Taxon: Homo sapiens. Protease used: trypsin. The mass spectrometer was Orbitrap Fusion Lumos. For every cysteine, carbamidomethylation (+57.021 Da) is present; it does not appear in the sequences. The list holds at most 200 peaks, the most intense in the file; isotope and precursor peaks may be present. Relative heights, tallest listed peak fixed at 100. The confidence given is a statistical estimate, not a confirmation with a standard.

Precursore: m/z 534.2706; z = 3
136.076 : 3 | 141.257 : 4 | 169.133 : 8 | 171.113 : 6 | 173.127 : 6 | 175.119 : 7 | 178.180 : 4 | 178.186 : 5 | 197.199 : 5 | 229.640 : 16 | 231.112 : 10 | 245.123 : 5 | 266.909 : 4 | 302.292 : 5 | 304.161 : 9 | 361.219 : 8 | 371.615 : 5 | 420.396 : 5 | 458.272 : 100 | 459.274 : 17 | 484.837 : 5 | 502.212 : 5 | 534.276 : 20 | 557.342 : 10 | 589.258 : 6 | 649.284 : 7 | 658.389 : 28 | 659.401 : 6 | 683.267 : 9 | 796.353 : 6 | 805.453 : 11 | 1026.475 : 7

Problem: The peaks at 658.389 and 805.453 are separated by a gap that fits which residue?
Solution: The match is phenylalanine (F): gap 147.064, residue mass 147.068.

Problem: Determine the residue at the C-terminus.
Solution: Arginine, written R.

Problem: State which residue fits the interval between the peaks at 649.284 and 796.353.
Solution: The gap is 147.069, which matches phenylalanine (F), residue mass 147.068.

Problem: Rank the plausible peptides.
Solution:
* IGESDFFFTVPVSR: 99%

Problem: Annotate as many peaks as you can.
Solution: 171.113 is b2 | 175.119 is y1 | 229.640 is y4²⁺ | 245.123 is y2-NH3 | 361.219 is y3 | 458.272 is y4 | 459.274 is y4+i | 502.212 is b5 | 534.276 is parent³⁺ | 557.342 is y5 | 649.284 is b6 | 658.389 is y6 | 796.353 is b7 | 805.453 is y7